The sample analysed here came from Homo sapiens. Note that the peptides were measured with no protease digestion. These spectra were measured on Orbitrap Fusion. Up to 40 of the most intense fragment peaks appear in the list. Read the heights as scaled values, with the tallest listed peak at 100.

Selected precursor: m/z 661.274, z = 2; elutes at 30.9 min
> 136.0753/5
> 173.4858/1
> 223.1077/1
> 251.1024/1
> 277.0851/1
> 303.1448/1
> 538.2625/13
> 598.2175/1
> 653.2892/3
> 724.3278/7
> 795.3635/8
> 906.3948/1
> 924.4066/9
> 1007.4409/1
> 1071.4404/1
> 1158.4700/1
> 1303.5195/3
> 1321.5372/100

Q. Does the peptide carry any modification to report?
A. Yes. To report: oxidation on M3.

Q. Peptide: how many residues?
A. Number of residues: 11.

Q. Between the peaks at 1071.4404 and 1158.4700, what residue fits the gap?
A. Taking the difference yields 87.0296, in agreement with serine (S), residue mass 87.0320.

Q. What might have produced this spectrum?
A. YSM(ox)EAADYREA (firm, 99%)

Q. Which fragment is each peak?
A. 136.0753 -> Y immonium; 223.1077 -> a2; 251.1024 -> b2; 538.2625 -> y4; 598.2175 -> b5; 653.2892 -> y5; 724.3278 -> y6; 795.3635 -> y7; 906.3948 -> y8-H2O; 924.4066 -> y8; 1007.4409 -> y9-CH4SO; 1071.4404 -> y9; 1158.4700 -> y10; 1321.5372 -> prec